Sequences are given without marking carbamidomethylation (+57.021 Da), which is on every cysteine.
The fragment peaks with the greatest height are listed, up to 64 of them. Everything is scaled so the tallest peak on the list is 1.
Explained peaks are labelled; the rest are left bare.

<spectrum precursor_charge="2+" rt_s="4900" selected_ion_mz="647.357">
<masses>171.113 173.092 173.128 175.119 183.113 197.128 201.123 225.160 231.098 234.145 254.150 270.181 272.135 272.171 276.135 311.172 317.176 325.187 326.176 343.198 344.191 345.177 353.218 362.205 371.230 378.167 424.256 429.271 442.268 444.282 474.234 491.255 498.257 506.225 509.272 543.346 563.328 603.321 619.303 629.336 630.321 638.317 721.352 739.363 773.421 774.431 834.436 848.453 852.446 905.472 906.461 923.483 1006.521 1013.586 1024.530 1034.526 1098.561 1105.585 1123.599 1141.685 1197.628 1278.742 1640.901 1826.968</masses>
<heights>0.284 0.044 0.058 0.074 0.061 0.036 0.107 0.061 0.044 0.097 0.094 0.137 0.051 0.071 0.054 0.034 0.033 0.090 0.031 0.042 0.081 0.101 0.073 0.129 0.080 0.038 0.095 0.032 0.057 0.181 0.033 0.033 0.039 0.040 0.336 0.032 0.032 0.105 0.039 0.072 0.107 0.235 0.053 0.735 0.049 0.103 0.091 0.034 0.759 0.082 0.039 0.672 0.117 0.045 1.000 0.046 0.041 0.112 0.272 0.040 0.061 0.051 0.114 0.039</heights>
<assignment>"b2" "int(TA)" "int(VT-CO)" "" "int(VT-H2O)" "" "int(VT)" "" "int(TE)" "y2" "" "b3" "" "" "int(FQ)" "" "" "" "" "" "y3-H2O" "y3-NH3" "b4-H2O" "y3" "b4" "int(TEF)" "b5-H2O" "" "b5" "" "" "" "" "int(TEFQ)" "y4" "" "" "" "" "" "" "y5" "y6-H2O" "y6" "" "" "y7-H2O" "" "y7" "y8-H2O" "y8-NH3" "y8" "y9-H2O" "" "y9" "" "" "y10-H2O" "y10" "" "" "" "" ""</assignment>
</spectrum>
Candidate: GIVTALTEFQSK (0.99)
Mods: none; Molecular formula: C58H96N14O19; Backbone bonds with an ion: 9 of 11; Neutral mass: 1292.699 Da; Order not fixed by the main ion series: G1-I2, S11-K12

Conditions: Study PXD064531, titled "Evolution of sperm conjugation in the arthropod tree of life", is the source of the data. The sample: organism: Cuerna striata; material: spermatostyles (pooled from several males); extract: SDS-PAGE gel slice, in-gel tryptic digest; fraction: gel slice 2. Digestion protease: trypsin. The mass spectrometer was Orbitrap Fusion Lumos.